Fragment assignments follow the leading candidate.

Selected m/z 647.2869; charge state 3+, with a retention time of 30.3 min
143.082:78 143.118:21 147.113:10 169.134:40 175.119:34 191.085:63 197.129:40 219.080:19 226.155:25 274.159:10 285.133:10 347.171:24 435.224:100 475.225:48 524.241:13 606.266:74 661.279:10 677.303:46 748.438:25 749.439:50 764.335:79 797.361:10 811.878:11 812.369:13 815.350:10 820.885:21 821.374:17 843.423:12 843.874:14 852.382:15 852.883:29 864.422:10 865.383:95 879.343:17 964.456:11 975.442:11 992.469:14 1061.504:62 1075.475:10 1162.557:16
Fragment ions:
175.119  y1
347.171  y3
475.225  y4
606.266  y5
677.303  y6
764.335  y7
865.383  y8
964.456  y9
1061.504  y10
1162.557  y11
219.080  b2
879.343  b7
1075.475  b9
852.382  y15-H2O^2
852.883  y15-NH3^2
815.350  b7-CH4SO
191.085  a2
169.134  internal-PV-CO
197.129  internal-PV
285.133  internal-FH
Likeliest peptide: SMQM[Oxidation]FHTPVTSAMQGDR, secure
Calculated monoisotopic mass: 1938.8386 Da
Precursor mass error: +0.1 ppm
Backbone bonds with an ion: 11 of 16
Protein's organism: Mus musculus

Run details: The sample comes from Mus musculus. Proximity labelling study identifying proteins near mitofusin 2: biotinylated proteins from mouse B16F10 melanoma cells stably expressing TurboID-MFN2 were enriched on streptavidin beads and analysed by proteomics. The sample: strain: B16F10; material: cells; genotype: stable expression of TurboID-MFN2; extract: streptavidin pull-down of biotinylated proteins. The sample was digested using trypsin. Setup: Q Exactive, HCD.